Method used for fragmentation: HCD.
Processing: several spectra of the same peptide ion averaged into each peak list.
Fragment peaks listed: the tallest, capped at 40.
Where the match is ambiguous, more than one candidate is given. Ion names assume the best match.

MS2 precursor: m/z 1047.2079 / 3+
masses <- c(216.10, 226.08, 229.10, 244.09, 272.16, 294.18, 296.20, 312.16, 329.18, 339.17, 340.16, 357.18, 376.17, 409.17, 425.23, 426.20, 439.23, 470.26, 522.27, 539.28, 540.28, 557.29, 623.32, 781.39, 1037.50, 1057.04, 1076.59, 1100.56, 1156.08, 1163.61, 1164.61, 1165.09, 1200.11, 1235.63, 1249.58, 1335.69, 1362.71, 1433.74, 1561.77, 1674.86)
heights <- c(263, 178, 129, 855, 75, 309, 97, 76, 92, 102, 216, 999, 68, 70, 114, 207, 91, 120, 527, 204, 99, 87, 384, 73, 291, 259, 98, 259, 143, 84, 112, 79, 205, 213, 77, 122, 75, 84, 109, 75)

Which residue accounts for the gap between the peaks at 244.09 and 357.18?
The separation is 113.09, consistent with leucine or isoleucine (L/I) at residue mass 113.08.

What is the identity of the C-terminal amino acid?
Lysine [K].

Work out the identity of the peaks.
294.18 y2
522.27 y4
623.32 y5
1037.50 y9
1249.58 y11
1561.77 y14
781.39 y14++
1674.86 y15
1057.04 y19++
1100.56 y20++
1200.11 y22++
1235.63 y23++
1335.69 y25++
244.09 b2
357.18 b3
470.26 b4
557.29 b5
1156.08 y21-NH3++
226.08 b2-H2O
339.17 b3-H2O
539.28 b5-H2O
216.10 a2
329.18 a3
229.10 int PM
272.16 int SLA
340.16 int PNQ
376.17 int PMF
439.23 int PNQV
540.28 b5-H2O iso1

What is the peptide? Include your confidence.
1. NELLSLAAQSPNQVIGVRPN[+0.9840]GLEDTPMFK - very high, 99%